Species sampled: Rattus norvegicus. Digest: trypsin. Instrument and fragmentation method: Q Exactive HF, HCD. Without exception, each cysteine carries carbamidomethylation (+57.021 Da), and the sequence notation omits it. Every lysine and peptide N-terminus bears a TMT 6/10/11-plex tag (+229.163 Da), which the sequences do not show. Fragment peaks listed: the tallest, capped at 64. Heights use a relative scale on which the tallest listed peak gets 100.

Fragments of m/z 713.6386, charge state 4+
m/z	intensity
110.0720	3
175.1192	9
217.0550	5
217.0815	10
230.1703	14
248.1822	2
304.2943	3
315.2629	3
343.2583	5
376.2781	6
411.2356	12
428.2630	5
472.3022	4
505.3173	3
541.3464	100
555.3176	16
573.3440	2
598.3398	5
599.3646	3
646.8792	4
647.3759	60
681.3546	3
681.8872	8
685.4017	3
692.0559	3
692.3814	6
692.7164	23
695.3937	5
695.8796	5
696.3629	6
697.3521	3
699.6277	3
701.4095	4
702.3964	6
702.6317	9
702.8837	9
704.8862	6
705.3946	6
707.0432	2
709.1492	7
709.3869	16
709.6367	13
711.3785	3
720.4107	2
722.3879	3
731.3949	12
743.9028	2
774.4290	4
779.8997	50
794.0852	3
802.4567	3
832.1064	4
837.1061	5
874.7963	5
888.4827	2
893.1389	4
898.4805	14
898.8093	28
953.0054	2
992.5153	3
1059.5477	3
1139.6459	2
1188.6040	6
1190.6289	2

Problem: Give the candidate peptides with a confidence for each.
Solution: IETQTQEEVRDSKENTEK [99%]

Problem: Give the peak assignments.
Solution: 376.2781 (y1), 505.3173 (y2), 720.4107 (y4), 647.3759 (y7(2+)), 704.8862 (y8(2+)), 555.3176 (y10(3+)), 598.3398 (y11(3+)), 1190.6289 (y16(2+)), 794.0852 (y16(3+)), 837.1061 (y17(3+)), 343.2583 (b1), 472.3022 (b2), 573.3440 (b3), 701.4095 (b4), 802.4567 (b5), 1059.5477 (b7), 1188.6040 (b8), 722.3879 (b10(2+)), 779.8997 (b11(2+)), 711.3785 (b14(3+)), 702.3964 (y4-18), 695.8796 (y8-18(2+)), 696.3629 (y8-17(2+)), 774.4290 (y9-17(2+)), 888.4827 (y11-17(2+)), 953.0054 (y12-17(2+)), 315.2629 (a1), 709.3869 (precursor-17(4+)), 230.1703 (whole tag), 709.6367 (precursor-17(4+) 13C)

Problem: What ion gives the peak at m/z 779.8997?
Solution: The signal at m/z 779.8997 corresponds to b11(2+), namely the first 11 residues (IETQTQEEVRD), charge 2+.